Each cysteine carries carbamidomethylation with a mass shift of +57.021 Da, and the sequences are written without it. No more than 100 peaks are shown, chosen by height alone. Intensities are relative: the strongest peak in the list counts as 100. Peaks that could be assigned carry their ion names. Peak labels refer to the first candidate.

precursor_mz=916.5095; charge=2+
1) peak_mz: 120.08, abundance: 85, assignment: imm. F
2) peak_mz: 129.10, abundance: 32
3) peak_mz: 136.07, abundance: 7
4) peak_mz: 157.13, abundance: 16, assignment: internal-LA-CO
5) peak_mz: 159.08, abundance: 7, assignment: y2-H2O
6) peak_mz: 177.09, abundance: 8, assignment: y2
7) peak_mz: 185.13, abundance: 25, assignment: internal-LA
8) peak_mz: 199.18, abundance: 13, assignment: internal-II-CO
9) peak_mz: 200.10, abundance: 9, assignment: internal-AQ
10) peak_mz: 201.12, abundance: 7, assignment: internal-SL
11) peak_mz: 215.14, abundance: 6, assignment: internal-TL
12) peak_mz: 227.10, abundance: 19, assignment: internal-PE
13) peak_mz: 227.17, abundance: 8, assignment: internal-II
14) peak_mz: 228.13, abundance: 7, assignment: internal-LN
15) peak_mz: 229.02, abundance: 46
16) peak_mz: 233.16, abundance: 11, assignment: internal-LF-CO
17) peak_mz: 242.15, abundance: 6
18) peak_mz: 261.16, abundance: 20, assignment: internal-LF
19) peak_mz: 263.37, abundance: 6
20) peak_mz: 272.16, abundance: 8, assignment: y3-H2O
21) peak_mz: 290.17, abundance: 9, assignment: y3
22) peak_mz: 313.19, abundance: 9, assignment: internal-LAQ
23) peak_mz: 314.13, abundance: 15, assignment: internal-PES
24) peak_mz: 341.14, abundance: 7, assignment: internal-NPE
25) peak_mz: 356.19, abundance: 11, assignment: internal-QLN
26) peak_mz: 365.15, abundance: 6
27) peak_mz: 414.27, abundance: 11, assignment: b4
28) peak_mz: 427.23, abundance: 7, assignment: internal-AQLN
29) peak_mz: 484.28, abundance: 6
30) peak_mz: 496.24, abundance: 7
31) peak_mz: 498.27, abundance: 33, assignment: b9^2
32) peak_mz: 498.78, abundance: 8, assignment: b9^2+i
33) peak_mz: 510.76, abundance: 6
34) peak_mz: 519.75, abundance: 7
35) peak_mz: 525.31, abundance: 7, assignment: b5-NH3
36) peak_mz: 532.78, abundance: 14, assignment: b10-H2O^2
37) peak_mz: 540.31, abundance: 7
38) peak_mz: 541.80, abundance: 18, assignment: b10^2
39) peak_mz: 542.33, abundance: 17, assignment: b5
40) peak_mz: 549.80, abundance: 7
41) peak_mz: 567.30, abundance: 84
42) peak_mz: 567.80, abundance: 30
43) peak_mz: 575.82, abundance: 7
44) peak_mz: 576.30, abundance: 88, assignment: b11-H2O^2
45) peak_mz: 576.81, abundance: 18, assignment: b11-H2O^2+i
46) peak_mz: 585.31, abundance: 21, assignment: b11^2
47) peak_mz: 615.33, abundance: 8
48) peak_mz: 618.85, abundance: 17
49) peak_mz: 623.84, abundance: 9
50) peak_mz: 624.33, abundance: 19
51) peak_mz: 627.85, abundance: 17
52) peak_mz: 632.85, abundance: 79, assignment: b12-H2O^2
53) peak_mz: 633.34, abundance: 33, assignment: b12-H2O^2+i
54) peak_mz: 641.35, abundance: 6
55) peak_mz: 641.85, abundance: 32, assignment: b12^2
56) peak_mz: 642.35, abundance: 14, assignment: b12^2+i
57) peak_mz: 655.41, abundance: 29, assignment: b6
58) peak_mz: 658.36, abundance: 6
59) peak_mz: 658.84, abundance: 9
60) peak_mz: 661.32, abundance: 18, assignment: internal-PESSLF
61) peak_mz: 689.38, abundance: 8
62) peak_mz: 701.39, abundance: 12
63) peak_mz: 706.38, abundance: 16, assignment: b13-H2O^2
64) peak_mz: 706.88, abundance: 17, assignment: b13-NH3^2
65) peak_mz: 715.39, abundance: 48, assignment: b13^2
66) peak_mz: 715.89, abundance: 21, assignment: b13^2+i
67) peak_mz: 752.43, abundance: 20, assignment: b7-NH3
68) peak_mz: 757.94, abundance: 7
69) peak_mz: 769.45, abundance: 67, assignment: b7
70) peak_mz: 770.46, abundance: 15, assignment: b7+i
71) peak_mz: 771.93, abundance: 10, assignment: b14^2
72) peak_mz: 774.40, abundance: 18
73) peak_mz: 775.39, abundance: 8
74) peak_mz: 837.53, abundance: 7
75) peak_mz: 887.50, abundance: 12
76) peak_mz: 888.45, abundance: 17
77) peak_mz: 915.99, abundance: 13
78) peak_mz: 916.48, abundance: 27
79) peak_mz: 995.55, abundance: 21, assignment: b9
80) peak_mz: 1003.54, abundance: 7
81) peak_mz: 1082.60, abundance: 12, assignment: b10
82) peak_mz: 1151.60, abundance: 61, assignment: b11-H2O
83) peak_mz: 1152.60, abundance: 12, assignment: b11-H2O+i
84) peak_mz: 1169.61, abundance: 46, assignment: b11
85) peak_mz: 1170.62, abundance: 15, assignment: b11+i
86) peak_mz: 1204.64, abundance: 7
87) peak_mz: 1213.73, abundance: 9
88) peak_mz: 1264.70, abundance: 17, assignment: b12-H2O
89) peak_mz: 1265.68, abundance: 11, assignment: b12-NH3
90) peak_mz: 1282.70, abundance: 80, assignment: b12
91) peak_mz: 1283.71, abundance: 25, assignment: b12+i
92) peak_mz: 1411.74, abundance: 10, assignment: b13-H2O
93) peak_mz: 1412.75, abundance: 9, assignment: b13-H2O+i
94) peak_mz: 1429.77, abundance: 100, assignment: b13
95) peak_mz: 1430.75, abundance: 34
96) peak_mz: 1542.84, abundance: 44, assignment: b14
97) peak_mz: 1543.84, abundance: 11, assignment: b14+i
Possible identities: {"KTLAQLNPESSLFIIAS": "99%"}
Chemical formula: C83H138N20O26 | Monoisotopic mass: 1831.0091 Da | Precursor error: -2.5 ppm | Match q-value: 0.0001 | Species: Homo sapiens | Precursor neutral mass: 1831.004 Da

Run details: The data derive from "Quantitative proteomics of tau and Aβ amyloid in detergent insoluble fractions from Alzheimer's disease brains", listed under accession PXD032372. In terms of species, the sample is from Homo sapiens. Experimental condition: material: frontal cortex; clinical group: Alzheimer's disease. Peptides were produced with Lys-N as the protease. How were the spectra acquired? On Orbitrap Eclipse, using HCD.